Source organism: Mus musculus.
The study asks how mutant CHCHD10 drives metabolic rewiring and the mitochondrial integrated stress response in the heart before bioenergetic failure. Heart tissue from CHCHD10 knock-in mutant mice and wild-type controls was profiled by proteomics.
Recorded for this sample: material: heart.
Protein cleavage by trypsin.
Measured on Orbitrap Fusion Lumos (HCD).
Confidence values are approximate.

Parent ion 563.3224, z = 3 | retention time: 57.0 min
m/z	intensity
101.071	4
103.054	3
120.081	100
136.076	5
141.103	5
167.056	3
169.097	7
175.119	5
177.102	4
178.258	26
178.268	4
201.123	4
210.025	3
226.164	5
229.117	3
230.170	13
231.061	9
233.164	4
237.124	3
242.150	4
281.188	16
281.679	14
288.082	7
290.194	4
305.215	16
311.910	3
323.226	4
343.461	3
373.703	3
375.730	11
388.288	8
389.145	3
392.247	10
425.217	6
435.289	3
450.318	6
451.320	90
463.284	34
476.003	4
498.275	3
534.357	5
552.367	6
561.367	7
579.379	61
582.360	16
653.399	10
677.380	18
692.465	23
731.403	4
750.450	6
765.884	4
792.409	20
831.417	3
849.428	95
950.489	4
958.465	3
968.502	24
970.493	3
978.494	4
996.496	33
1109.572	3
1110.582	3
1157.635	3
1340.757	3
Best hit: [TMTpro]-SAVDDGFLQK[TMTpro] (secure, 99%)
Modifications: a TMTpro tag on the N-terminus and a TMTpro tag on K10; Elemental formula: C63[13C]14H124N14[15N]4O23; Monoisotopic mass: 1686.9438 Da; Precursor error: +0.9 ppm; Intensity explained: 73%; Bond coverage: 8 of 9; Protein: Dopamine beta-hydroxylase (Dbh, Q64237); Location: 509-518; Species: Mus musculus; Precursor neutral mass: 1686.945 Da
What each peak is: 120.081 F immonium; 849.428 b6; 451.320 y1; 579.379 y2; 463.284 b2; 996.496 b7; 968.502 a7; 692.465 y3; 792.409 b5; 677.380 b4; 305.215 cleaved tag; 281.679 y2-NH3++; 392.247 b1; 231.061 int DD; 561.367 y2-H2O; 288.082 int DDG; 226.164 y1++; 534.357 a3; 978.494 b7-H2O; 242.150 int LQ; 290.194 y2++; 101.071 Q immonium; 1110.582 b8 13C; 435.289 a2; 831.417 b6-H2O; 1109.572 b8